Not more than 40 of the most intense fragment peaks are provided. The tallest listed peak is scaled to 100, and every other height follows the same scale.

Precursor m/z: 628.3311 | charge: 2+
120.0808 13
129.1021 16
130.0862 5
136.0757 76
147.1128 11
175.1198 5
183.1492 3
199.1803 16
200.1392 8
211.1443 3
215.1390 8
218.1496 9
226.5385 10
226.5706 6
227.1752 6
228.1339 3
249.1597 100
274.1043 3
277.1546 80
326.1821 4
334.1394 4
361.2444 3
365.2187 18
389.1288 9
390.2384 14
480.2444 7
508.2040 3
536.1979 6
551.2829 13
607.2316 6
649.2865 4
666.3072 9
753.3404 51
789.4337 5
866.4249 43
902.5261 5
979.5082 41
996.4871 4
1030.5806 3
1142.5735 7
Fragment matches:
147.1128 y(1)
218.1496 y(2)
365.2187 y(3)
480.2444 y(4)
551.2829 y(5)
666.3072 y(6)
753.3404 y(7)
866.4249 y(8)
979.5082 y(9)
1142.5735 y(10)
277.1546 b(2)
390.2384 b(3)
129.1021 y(1)-H2O
130.0862 y(1)-NH3
200.1392 y(2)-H2O
649.2865 y(6)-NH3
249.1597 a(2)
199.1803 int(LI-CO)
227.1752 int(LI)
274.1043 int(SDA)
334.1394 int(ADF)
389.1288 int(SDAD)
120.0808 immonium F
136.0757 immonium Y
Candidate sequences:
* LYLISDADFAK, probability 99%
Modifications: none
Molecular formula: C59H90N12O18
Theoretical neutral mass: 1254.6496 Da
Precursor mass error: -1.6 ppm
Matched intensity: 88%
Bond coverage: 10 of 10
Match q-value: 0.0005
Protein's organism: Fervidobacterium pennivorans
Precursor neutral mass: 1254.648 Da

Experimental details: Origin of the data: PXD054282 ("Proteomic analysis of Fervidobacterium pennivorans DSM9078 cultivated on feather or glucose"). Sample species: Fervidobacterium pennivorans DSM 9078. Recorded for this sample: strain: DSM 9078; genome: CP003260. Proteins were proteolysed with trypsin. Spectra from Orbitrap Exploris 480.